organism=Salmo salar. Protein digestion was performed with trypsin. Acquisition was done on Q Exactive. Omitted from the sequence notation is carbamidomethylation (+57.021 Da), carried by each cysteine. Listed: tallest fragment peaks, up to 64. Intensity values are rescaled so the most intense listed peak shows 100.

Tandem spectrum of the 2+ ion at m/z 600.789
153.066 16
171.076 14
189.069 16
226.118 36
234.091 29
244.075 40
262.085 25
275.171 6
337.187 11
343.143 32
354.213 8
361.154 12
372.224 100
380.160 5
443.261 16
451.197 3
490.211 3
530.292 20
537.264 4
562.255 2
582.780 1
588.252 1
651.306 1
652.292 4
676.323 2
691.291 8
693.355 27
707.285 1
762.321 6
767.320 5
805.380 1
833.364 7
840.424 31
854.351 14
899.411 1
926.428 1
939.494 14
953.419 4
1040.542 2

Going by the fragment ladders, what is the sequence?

Precursor m/z 600.789, charge 2+, neutral mass 1199.563 Da.

Take water plus a proton (19.018) as the start and read the y series from the C-terminus:
y2 275.171: +256.153 = a gap consistent with K + Q
y3 372.224: +97.053 = P
y4 443.261: +71.037 = A
y5 530.292: +87.031 = S
y6 693.355: +163.063 = Y
y7 840.424: +147.069 = F
y8 939.494: +99.070 = V
y9 1040.542: +101.048 = T
End of the y ladder to MH+: 160.03 = C(+57.02)

b series, read from the N-terminus, beginning at a proton (1.007):
b2 262.085: +261.078 = a gap consistent with C(+57.02) + T, or M(+15.99) + N
b3 361.154: +99.069 = V

What the steps support is CTVFYSAP{256.153}; they leave the rest open.

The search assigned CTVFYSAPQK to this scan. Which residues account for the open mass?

- QK: calculated 256.154, observed 256.153
Peptide mass: 1199.564 Da (calculated).

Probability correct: 0.99
Annotation:
ion	m/z
internal PQ	226.118
a(2)	234.091
b(2)-H2O	244.075
b(2)	262.085
y(2)	275.171
b(3)-H2O	343.143
y(3)-H2O	354.213
b(3)	361.154
y(3)	372.224
y(4)	443.261
b(4)-H2O	490.211
y(5)	530.292
y(6)-NH3	676.323
y(6)	693.355
y(7)	840.424
y(8)	939.494
y(9)	1040.542